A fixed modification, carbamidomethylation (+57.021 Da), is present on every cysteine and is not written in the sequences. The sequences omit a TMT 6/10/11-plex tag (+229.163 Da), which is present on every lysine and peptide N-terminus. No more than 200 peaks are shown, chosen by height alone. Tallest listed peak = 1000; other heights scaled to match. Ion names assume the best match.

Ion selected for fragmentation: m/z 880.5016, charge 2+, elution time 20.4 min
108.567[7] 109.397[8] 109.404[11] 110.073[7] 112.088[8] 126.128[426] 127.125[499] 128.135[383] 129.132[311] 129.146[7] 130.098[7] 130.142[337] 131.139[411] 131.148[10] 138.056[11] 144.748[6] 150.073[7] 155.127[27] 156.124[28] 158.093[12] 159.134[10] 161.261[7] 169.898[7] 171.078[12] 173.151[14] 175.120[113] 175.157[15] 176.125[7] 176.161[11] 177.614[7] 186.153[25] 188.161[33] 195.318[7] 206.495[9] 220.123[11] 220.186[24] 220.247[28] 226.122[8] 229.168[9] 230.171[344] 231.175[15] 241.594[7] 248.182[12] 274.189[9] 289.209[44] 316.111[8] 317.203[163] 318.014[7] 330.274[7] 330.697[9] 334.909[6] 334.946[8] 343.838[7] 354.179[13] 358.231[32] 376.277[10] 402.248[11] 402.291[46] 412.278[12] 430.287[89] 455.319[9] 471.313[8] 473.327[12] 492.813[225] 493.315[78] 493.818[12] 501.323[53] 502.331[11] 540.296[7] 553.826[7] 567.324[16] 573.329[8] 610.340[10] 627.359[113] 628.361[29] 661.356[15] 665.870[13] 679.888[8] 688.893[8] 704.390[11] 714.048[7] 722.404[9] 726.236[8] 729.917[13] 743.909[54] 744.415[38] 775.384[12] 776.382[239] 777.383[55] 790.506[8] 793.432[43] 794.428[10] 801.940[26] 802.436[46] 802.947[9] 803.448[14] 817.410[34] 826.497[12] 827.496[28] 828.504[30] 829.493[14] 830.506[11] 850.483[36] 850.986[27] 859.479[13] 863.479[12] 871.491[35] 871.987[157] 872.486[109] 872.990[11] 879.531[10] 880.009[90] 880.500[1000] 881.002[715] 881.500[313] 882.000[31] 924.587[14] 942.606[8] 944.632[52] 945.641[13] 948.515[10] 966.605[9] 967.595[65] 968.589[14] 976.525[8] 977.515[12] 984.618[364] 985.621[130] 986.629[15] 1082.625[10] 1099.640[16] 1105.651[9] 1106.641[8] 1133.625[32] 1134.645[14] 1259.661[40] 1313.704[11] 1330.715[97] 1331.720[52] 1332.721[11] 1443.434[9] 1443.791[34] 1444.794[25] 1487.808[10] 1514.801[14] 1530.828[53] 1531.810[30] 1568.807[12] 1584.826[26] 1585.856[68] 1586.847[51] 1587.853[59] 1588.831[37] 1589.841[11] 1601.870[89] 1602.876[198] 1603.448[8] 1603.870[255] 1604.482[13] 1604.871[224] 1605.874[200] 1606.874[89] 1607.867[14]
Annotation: 880.500 is parent++, 881.002 is parent++ 13C, 127.125 is reporter ion, 126.128 is reporter ion, 131.139 is reporter ion, 128.135 is reporter ion, 984.618 is y(6), 230.171 is intact tag, 130.142 is reporter ion, 881.500 is parent++ 13C2, 129.132 is reporter ion, 776.382 is b(5), 492.813 is y(6)++, 317.203 is b(1), 871.987 is parent-NH3++, 985.621 is y(6) 13C, 627.359 is y(5), 175.120 is y(1), 872.486 is parent-NH3++ 13C, 1330.715 is y(9), 430.287 is b(2), 493.315 is y(6)++ 13C, 967.595 is y(6)-NH3, 777.383 is b(5) 13C, 743.909 is b(9)++, 501.323 is b(3), 1331.720 is y(9) 13C, 402.291 is a(2), 289.209 is a(1), 793.432 is b(10)++, 1259.661 is y(8), 744.415 is b(9)++ 13C, 871.491 is parent-H2O++, 1443.791 is y(10), 1133.625 is b(6), 882.000 is parent++ 13C3, 628.361 is y(5) 13C, 1444.794 is y(10) 13C, 1099.640 is y(7), 567.324 is b(6)++, 986.629 is y(6) 13C2, 231.175 is intact tag 13C, 661.356 is b(4), 665.870 is y(9)++, 354.179 is int(PQQ), 493.818 is y(6)++ 13C2, 473.327 is a(3), 158.093 is y(1)-NH3, 412.278 is b(2)-H2O, 1332.721 is y(9) 13C2, 502.331 is b(3) 13C, 872.990 is parent-NH3++ 13C2, 402.248 is y(3), 1313.704 is y(9)-NH3, 610.340 is y(5)-NH3, 131.148 is reporter ion, 1082.625 is y(7)-NH3, 274.189 is y(2), 455.319 is int(KP), 722.404 is y(10)++, 1105.651 is a(6), 112.088 is Imm-R-NH3, 679.888 is b(8)++, 176.125 is y(1) 13C
Match: SIACDKPQQVR - 99%
Mods: only the fixed ones
Molecular formula: C69[13C]8H132N20[15N]2O22S
Calculated monoisotopic mass: 1758.9816 Da
Precursor error: +4.0 ppm
Intensity explained: 74%
Backbone bonds with an ion: 9 of 10
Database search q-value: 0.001
Organism: Homo sapiens
Observed mass: 1758.989 Da
Peptide ends: one end was not made by the enzyme
Residues whose order the peaks leave open: P7-Q8

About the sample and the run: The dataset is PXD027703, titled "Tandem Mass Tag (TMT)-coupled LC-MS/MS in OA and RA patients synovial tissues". Sample origin: Homo sapiens. The sample: run type: fraction series; material: synovial tissue; mixed groups: rheumatoid arthritis pools and osteoarthritis pools; extract: high pH reversed-phase peptide fraction. The peptides come from proteins digested with trypsin. For these measurements the instrument was Q Exactive and fragmentation was done by HCD.